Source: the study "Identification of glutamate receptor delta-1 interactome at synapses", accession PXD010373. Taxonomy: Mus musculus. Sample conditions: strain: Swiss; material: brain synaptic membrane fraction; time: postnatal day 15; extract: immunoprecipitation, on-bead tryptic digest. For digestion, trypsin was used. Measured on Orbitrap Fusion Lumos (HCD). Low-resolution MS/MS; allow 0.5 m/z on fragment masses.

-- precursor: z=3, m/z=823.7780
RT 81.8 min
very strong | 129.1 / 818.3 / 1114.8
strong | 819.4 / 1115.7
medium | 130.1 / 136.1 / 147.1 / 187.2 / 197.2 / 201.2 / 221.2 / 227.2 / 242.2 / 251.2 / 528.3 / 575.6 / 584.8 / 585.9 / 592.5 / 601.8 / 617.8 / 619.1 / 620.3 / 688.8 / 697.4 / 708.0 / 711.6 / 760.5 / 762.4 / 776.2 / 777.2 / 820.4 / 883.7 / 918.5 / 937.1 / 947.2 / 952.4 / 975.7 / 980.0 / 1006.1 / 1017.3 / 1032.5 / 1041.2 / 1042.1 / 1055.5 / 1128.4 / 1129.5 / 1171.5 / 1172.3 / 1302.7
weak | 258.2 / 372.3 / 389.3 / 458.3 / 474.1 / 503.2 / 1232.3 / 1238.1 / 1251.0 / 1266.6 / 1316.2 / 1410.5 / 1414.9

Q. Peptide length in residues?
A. 21 amino acid residues.

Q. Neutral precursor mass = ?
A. Subtract 1.00728 from the m/z and multiply the result by 3: 2468.312 Da.

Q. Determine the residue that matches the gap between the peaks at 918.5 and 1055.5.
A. Measured gap 137.0 versus residue mass 137.1: a match to histidine (H).

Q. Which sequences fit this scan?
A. KIFSNLEDILQLHVGLNEQMK (99%)

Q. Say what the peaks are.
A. 129.1 (y1-18), 147.1 (y1), 242.2 (b2), 372.3 (b3-17), 389.3 (b3), 458.3 (b4-18), 474.1 (b8^2+), 528.3 (y9^2+), 584.8 (y10^2+), 708.0 (b12^2+), 762.4 (y6), 918.5 (y8), 1041.2 (y18^2+), 1055.5 (y9), 1114.8 (y19^2+), 1171.5 (y20^2+), 1414.9 (b12)

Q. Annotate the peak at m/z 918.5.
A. It is y8 at m/z 918.5: the last 8 residues (VGLNEQMK), charge 1+.